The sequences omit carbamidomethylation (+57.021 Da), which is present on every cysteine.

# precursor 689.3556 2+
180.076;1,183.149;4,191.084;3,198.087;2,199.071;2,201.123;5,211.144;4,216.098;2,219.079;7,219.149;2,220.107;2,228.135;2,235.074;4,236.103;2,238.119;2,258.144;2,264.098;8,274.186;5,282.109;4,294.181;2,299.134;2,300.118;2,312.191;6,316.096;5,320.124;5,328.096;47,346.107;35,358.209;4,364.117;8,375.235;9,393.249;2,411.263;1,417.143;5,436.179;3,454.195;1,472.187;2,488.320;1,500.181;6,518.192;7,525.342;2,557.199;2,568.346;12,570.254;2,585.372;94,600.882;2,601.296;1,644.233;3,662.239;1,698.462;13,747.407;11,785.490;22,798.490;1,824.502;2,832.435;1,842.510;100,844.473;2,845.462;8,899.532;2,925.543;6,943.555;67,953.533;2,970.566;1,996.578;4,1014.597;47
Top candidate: ESM[Oxidation]ATGSIPITVR (0.99)
Theoretical neutral mass: 1376.6970 Da
Precursor mass error: -0.2 ppm
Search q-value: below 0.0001
Source protein: DNA replication licensing factor MCM2 (MCM2, P49736)
Position in protein: 753-765
Peak assignments: 183.149 internal IP-CO, 191.084 internal M[Oxidation]A-CO, 199.071 b2-H2O, 201.123 internal SI, 211.144 internal IP, 219.079 internal M[Oxidation]A, 235.074 internal SM[Oxidation], 258.144 internal GSI, 274.186 y2, 294.181 internal PIT-H2O, 300.118 b3-CH4SO, 312.191 internal PIT, 346.107 b3-H2O, 358.209 y3-NH3, 364.117 b3, 375.235 y3, 393.249 y7++, 411.263 internal SIPI, 417.143 b4-H2O, 488.320 y4, 518.192 b5-H2O, 568.346 y5-NH3, 585.372 y5, 662.239 b7-H2O, 698.462 y6, 785.490 y7, 824.502 y8-H2O, 842.510 y8, 925.543 y9-H2O, 943.555 y9, 996.578 y10-H2O, 1014.597 y10

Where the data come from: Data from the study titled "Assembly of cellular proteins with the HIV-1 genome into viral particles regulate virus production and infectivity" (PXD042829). The sample was sourced from Homo sapiens. Conditions of this sample: strain: SupT1; material: Flag immunoprecipitate from cell lysate. Enzyme: trypsin. Spectra were acquired on Q Exactive. Fragments with a clear isotope pattern were recalculated as singly charged ions.